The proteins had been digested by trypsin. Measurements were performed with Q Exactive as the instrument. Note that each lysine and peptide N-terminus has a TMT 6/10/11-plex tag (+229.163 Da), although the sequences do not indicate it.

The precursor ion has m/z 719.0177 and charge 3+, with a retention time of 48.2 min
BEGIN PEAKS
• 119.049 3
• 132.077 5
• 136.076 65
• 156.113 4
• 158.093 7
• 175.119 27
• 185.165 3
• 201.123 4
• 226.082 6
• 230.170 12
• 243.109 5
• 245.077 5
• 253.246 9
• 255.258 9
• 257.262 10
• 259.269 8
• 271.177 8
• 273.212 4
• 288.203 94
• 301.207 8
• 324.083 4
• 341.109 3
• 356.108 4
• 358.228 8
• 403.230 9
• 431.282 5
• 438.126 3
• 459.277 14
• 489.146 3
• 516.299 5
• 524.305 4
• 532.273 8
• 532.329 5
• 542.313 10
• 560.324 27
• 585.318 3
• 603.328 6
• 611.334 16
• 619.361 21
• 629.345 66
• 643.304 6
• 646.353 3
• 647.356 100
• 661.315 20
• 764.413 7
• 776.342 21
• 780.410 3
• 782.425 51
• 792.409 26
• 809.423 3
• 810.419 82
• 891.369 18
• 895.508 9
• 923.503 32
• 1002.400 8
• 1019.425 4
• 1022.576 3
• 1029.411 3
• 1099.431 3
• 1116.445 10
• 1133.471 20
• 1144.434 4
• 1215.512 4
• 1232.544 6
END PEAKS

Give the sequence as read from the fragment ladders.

With a charge of 3+, the precursor at m/z 719.0177 amounts to 2154.031 Da as a neutral molecule.

We read the y series from the C-terminus, starting from water plus a proton (19.018):
y1 175.119: +156.101 = R
y2 288.203: +113.084 = L/I
y3 403.230: +115.027 = D
y4 532.273: +129.043 = E
y5 661.315: +129.042 = E
y6 776.342: +115.027 = D
y7 891.369: +115.027 = D
y8 1019.425: +128.056 = Q
y9 1133.471: +114.046 = N
y10 1232.544: +99.073 = V
From: last y ion; to: whole peptide (MH+); difference: 922.49 = a gap of unknown composition

b ladder (N-terminus first), start = proton (1.007):
b1 301.207: +300.200 = A with the terminal +229.16
b2 358.228: +57.021 = G
b3 459.277: +101.049 = T
b4 560.324: +101.047 = T
b5 647.356: +87.032 = S
b6 810.419: +163.063 = Y
b7 923.503: +113.084 = L/I
b8 1022.576: +99.073 = V

The peptide matched here is AGTTSYLVNQDDEEDLR; its mass is calculated as 2154.028 Da. Caveat: nothing in these steps tells L from I.

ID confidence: 99%
Fragment annotation: {"136.076": "immonium Y", "158.093": "y1-17", "175.119": "y1", "230.170": "cleaved tag", "243.109": "internal NQ", "245.077": "internal DE", "271.177": "y2-17", "273.212": "a1", "288.203": "y2", "301.207": "b1", "358.228": "b2", "403.230": "y3", "431.282": "a3", "459.277": "b3", "489.146": "internal DDEE", "532.273": "y4", "532.329": "a4", "542.313": "b4-18", "560.324": "b4", "619.361": "a5", "629.345": "b5-18", "643.304": "y5-18", "647.356": "b5", "661.315": "y5", "776.342": "y6", "782.425": "a6", "792.409": "b6-18", "810.419": "b6", "891.369": "y7", "895.508": "a7", "923.503": "b7", "1002.400": "y8-17", "1019.425": "y8", "1022.576": "b8", "1116.445": "y9-17", "1133.471": "y9", "1215.512": "y10-17", "1232.544": "y10"}